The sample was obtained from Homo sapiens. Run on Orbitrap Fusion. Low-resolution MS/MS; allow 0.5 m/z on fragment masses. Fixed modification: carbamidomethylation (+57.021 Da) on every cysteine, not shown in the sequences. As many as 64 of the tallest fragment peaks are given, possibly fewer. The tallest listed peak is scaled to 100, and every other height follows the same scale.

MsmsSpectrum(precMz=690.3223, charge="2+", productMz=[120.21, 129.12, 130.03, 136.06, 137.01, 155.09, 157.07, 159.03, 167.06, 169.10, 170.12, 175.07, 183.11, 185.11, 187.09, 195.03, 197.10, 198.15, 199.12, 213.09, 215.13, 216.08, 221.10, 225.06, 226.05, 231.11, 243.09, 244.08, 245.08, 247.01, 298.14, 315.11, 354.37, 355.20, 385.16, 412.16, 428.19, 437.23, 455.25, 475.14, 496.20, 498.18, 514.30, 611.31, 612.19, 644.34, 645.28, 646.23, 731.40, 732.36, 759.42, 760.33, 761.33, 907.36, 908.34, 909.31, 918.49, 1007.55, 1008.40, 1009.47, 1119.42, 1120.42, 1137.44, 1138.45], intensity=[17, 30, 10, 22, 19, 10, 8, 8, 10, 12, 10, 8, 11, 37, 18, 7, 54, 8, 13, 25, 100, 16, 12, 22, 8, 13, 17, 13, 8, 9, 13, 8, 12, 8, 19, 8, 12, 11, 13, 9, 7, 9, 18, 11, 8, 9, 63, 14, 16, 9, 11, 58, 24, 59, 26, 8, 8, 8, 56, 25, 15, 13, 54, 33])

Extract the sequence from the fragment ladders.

Converting the precursor at m/z 690.3223 (2+) to neutral mass gives 1378.630 Da.

For the y series, read from the C-terminus and start from water plus a proton (19.018):
y 185.11: +166.09 = residues not identified by this step
y 298.14: +113.03 = L/I
y 385.16: +87.02 = S
y 514.30: +129.14 = E
y 645.28: +130.98 = M
y 760.33: +115.05 = D
y 907.36: +147.03 = F
y 1008.40: +101.04 = T
y 1137.44: +129.04 = E
Mass difference, last y ion to MH+: 242.20 = a gap that may be E + L/I, or K/Q + N (this step gives no order)

That gives (242.20 Da)ETFDMESL(166.09 Da); these steps do not settle the rest. Any L could be I.

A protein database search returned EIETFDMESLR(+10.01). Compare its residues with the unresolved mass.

242.20: EI, 242.127 by calculation
166.09: R(+10.01), 166.109 by calculation
Its calculated mass is 1378.631 Da, and the precursor gives 1378.630.

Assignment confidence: very strong, 99%
Assignments: 185.11 (y1) | 298.14 (y2) | 385.16 (y3) | 514.30 (y4) | 645.28 (y5) | 760.33 (y6) | 907.36 (y7) | 1008.40 (y8) | 1137.44 (y9) | 243.09 (b2) | 167.06 (y1-H2O) | 496.20 (y4-H2O) | 1119.42 (y9-H2O) | 225.06 (b2-H2O) | 455.25 (b4-H2O) | 215.13 (a2) | 646.23 (y5+i) | 761.33 (y6+i) | 908.34 (y7+i) | 1009.47 (y8+i) | 1138.45 (y9+i)